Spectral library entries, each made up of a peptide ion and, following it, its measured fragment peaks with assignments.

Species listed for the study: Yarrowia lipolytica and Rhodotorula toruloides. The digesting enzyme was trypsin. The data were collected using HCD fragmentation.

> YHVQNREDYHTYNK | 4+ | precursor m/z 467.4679
1. 110.07 [73] [imm. H]
2. 129.10 [33] [y1-H2O]
3. 129.11 [6]
4. 130.09 [12] [y1-NH3]
5. 136.07 [92] [imm. Y]
6. 147.11 [13] [y1]
7. 148.21 [14]
8. 148.23 [37]
9. 148.24 [9]
10. 150.61 [6]
11. 166.06 [20]
12. 178.32 [18]
13. 196.47 [6]
14. 209.14 [12]
15. 226.12 [13]
16. 237.12 [7]
17. 239.11 [7] [int(HT)]
18. 261.15 [16] [y2]
19. 273.10 [9]
20. 273.13 [29] [a2]
21. 284.10 [31]
22. 301.13 [100] [b2]
23. 331.66 [16] [y5 2+]
24. 341.55 [7]
25. 400.20 [15] [b3]
26. 403.73 [7]
27. 404.19 [23] [y6-H2O 2+]
28. 413.20 [61] [y6 2+]
29. 422.20 [48]
30. 422.45 [19]
31. 424.22 [16] [y3]
32. 426.70 [60] [y13 4+]
33. 426.95 [19] [y13 4+ 13C]
34. 440.21 [44]
35. 458.71 [32]
36. 458.95 [14]
37. 461.93 [8]
38. 462.96 [64] [prec-H2O 4+]
39. 463.21 [21] [prec-NH3 4+]
40. 475.88 [10]
41. 481.88 [10] [b11 3+]
42. 489.89 [9] [y11 3+]
43. 507.74 [9]
44. 510.90 [9]
45. 514.23 [10]
46. 516.91 [34]
47. 519.90 [9]
48. 521.74 [75] [b8 2+]
49. 522.91 [69] [y12 3+]
50. 525.26 [29] [y4]
51. 556.92 [10]
52. 562.59 [17]
53. 568.60 [65] [y13 3+]
54. 576.27 [9]
55. 580.25 [12]
56. 603.27 [17] [b9 2+]
57. 631.78 [11]
58. 640.80 [9]
59. 643.27 [20]
60. 661.28 [9]
61. 742.35 [37]
62. 905.41 [14]
63. 1042.49 [10]
64. 1462.65 [8]
Confidence: 0.99